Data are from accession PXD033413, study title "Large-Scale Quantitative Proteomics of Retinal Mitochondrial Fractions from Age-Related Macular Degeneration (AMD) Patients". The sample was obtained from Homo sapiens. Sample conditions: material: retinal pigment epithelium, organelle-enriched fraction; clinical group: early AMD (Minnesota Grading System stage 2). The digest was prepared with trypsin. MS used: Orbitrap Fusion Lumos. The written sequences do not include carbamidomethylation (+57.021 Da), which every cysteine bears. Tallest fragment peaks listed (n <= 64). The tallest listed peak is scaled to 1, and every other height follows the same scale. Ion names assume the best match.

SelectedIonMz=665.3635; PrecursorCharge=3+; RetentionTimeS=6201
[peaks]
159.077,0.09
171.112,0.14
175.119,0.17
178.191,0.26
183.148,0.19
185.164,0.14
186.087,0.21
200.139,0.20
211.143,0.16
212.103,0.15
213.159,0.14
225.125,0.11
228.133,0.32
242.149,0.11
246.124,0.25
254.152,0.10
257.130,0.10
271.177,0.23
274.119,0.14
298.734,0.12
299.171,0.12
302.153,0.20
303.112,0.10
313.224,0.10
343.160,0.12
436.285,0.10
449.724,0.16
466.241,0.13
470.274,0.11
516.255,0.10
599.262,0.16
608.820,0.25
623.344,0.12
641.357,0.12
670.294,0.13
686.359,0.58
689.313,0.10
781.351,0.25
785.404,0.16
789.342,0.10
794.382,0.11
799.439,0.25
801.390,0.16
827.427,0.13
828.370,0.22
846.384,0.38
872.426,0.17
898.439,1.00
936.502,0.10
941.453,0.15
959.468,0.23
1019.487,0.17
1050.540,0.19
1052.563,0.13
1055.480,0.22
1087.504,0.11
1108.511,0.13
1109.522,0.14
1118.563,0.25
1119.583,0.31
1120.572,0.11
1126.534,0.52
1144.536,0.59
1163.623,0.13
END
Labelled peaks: y(1) = 175.119, y(8) = 686.359, y(9) = 799.439, y(10) = 936.502, y(11) = 1050.540, y(12) = 1163.623, y(16)^2 = 827.427, b(2) = 171.112, b(3) = 228.133, y(13)-17^2 = 623.344, a(3) = 200.139
Candidates:
1. LGGLDYLVLNHIGGAPAGTR [fairly confident, 90%]
PTMs: none
Molecular formula: C89H144N26O26
Calculated monoisotopic mass: 1993.0745 Da
Mass error: -2.9 ppm
Share of listed intensity explained: 19%
Bonds covered: 9 of 19
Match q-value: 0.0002
Source protein: Hydroxysteroid 11-beta-dehydrogenase 1-like protein (HSD11B1L, Q7Z5J1)
Residues: 105-124
Observed mass: 1993.069 Da
Order not fixed by the main ion series: L1-G2, D5-V8, G13-T19